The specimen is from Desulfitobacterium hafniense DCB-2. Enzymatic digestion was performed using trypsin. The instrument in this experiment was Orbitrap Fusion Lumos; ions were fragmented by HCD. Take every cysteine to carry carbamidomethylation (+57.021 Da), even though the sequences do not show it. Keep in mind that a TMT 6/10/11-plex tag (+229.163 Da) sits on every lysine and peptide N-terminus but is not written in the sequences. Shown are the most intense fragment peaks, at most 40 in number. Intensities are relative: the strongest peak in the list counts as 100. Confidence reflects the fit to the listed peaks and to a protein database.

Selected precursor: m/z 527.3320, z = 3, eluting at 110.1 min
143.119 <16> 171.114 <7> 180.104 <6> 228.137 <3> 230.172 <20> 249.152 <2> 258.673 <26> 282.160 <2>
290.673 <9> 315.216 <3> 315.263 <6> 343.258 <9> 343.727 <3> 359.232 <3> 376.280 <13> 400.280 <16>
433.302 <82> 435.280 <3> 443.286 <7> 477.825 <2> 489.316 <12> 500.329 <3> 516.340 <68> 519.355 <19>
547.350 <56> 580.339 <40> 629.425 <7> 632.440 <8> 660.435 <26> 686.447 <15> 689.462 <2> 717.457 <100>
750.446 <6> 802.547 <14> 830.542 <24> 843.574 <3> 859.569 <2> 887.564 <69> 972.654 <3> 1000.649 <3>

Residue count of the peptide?
11 residues long.

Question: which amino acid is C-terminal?
Lysine (K)

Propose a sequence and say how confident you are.
IGFIGLGIM(ox)GK (confidence 99%)

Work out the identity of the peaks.
* 376.28 = y1 +K
* 433.30 = y2 +G
* 580.34 = y3 +M(ox)
* 290.67 = y3 2+
* 750.45 = y5 +GI
* 343.26 = b1 +I
* 400.28 = b2 +G
* 547.35 = b3 +F
* 660.44 = b4 +I
* 717.46 = b5 +G
* 830.54 = b6 +L
* 887.56 = b7 +G
* 1000.65 = b8 +I
* 516.34 = y3-CH4SO
* 258.67 = y3-CH4SO 2+
* 282.16 = y3-NH3 2+
* 629.43 = y4-CH4SO
* 686.45 = y5-CH4SO
* 315.26 = a1
* 519.36 = a3
* 632.44 = a4
* 689.46 = a5
* 802.55 = a6
* 859.57 = a7
* 972.65 = a8
* 143.12 = internal IG-CO
* 171.11 = internal IG
* 228.14 = internal GLG
* 230.17 = cleaved tag

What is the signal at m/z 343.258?
m/z 343.258 is assigned as b1, that is, the first residue (I), charge 1+.

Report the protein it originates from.
2-hydroxy-3-oxopropionate reductase (Dhaf_1173, B8G116), residues 3 to 13.

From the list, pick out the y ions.
y1, y2, y3 and y5.